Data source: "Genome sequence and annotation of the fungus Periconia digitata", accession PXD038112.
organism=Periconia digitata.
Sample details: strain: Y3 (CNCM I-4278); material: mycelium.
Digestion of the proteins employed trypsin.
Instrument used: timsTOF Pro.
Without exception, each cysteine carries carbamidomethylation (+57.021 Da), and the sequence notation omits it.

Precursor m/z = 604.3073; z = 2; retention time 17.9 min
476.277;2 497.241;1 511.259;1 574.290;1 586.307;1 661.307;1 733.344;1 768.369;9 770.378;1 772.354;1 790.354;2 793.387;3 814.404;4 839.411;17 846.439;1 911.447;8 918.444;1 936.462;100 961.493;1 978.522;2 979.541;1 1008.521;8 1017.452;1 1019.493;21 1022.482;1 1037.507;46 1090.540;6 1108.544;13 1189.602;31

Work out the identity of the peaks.
y6 768.369, y7 +A 839.411, y8 +P 936.462, y9 +T 1037.507, y10 +A 1108.544, y8-H2O 918.444, y9-H2O 1019.493, y10-H2O 1090.540

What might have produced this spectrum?
VATPAYELSEK
Est. probability: 0.99